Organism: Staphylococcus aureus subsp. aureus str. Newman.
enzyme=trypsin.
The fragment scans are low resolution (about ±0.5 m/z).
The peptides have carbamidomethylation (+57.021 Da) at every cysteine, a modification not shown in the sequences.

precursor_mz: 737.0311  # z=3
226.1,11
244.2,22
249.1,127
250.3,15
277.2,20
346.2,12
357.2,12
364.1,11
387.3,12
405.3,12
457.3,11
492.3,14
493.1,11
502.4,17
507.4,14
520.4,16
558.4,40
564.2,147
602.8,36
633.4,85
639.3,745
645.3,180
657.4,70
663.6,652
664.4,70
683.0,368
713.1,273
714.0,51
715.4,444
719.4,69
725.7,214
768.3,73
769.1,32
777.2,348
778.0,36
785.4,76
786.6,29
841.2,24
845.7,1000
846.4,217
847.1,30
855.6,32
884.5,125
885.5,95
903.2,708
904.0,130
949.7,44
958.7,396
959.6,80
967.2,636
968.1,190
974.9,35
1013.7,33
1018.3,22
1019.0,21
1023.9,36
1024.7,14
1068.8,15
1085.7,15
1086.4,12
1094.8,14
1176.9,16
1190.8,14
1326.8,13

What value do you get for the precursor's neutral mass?
2208.071 Da, from (m/z − 1.00728) × 3.

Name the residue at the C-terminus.
That is arginine (R).

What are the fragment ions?
| m/z | ion |
|---|---|
| 244.2 | y2-H2O |
| 249.1 | a2 |
| 277.2 | b2 |
| 558.4 | y9++ |
| 564.2 | y14+++ |
| 639.3 | b5-H2O or y16-H2O+++ |
| 645.3 | y16+++ |
| 657.4 | b5 |
| 663.6 | y11++ |
| 683.0 | y17+++ |
| 713.1 | y12++ |
| 777.2 | y13++ |
| 785.4 | b6 |
| 845.7 | y14++ |
| 855.6 | b14-H2O++ |
| 884.5 | b7 |
| 903.2 | y15++ |
| 967.2 | y16++ |
| 974.9 | b16++ |
| 1018.3 | b17++ |
| 1023.9 | y17++ |

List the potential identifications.
  YLQDHQVPIREFNSYGSR (firm)

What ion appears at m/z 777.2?
The signal at m/z 777.2 corresponds to y13++, namely the last 13 residues (QVPIREFNSYGSR), charge 2+.